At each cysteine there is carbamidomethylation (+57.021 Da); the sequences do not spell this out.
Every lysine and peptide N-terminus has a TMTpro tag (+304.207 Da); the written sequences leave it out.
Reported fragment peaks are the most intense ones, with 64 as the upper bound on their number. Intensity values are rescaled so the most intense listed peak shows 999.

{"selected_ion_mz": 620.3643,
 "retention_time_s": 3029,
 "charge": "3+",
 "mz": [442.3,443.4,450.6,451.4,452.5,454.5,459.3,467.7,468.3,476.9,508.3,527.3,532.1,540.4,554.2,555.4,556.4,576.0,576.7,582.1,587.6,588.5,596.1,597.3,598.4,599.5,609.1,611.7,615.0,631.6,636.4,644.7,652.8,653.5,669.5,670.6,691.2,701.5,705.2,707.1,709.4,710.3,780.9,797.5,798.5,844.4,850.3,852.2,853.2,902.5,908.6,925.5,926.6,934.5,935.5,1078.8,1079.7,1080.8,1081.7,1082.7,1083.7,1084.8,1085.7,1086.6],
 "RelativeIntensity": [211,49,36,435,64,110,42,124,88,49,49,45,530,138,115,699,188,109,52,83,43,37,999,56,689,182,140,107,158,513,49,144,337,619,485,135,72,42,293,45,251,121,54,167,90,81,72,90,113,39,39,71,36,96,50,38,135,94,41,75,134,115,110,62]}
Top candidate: HLPGPQQQAFK
Conf.: firm
Modifications: only the fixed ones
Chemical formula: C73[13C]14H137N19[15N]4O21
Calculated monoisotopic mass: 1858.0710 Da
Error: +0.0 ppm
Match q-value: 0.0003
Precursor neutral mass: 1858.071 Da
Residues whose order the peaks leave open: P3-G4, P5-Q6
Fragment annotation: b1 442.3; b1+i 443.4; y1 451.4; y1+i 452.5; b6²⁺ 467.7; b7²⁺ 532.1; b2 555.4; b2+i 556.4; y7²⁺ 576.0; b8²⁺ 596.1; y2 598.4; y2+i 599.5; b9²⁺ 631.6; y9²⁺ 652.8; y3 669.5; y3+i 670.6; b10²⁺ 705.2; b4 or y10²⁺ 709.4; y4 797.5; y4+i 798.5; y5 925.5; y5+i 926.6; b6 934.5; b6+i 935.5

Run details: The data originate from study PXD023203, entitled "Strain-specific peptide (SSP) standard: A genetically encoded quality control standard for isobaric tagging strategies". The sample under study is from Mus musculus. Conditions of this sample: material: liver; mixed channels: liver from 8 mouse strains (129S1/SvImJ, A/J, C57BL/6J, CAST/EiJ, NOD/ShiLtJ, NZO/HlLtJ, PWK/PhJ, WSB/EiJ). The peptides come from proteins digested with trypsin. Acquisition: CID on Orbitrap Eclipse. Fragment masses are of low resolution, good to about 0.5 m/z.